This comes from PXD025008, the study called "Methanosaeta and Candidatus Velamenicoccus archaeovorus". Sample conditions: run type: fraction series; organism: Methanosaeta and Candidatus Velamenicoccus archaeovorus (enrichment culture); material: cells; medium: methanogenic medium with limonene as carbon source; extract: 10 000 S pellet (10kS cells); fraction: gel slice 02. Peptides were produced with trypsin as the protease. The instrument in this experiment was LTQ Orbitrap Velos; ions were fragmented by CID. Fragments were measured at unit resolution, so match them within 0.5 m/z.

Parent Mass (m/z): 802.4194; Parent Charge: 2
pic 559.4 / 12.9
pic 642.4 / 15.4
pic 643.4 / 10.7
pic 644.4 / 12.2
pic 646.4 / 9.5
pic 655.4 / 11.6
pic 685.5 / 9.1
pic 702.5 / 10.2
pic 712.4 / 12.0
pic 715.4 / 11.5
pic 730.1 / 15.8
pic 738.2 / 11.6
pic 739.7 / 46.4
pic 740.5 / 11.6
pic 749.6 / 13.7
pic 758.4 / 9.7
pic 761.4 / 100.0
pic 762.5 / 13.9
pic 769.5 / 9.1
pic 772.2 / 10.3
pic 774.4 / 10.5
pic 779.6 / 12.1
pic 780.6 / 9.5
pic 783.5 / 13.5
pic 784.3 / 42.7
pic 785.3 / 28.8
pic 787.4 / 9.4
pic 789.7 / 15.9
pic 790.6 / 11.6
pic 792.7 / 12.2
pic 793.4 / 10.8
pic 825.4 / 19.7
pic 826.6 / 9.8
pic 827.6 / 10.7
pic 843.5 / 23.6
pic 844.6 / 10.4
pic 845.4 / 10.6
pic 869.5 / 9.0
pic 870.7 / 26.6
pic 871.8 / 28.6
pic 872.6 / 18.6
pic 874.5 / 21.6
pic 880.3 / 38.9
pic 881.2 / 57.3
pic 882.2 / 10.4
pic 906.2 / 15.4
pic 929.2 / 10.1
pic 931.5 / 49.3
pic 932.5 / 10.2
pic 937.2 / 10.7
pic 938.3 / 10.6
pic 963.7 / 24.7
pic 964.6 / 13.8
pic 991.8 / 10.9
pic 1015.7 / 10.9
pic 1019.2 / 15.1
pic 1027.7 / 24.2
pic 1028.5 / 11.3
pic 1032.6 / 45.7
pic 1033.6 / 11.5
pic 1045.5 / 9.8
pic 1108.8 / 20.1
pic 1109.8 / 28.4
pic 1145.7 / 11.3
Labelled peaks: y4 at 559.4, y5 +S at 646.4, y6 +N[Deamidated] at 761.4, y7 +I at 874.5, y8 +G at 931.5, y9 +T at 1032.6, y10 +L at 1145.7, b8 at 843.5, b10 +N[Deamidated]S at 1045.5, b6-H2O at 655.4, precursor-H2O++ at 793.4, y6 isotope at 762.5, b8 isotope at 844.6, y8 isotope at 932.5, y9 isotope at 1033.6
Interpretation: LSEELTGIN[Deamidated]SWVVR (almost certain)
Chemical formula: C71H114N18O24 | Error: -0.7 ppm | Cleavages seen: 7 of 13 | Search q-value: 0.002 | Precursor neutral mass: 1602.824 Da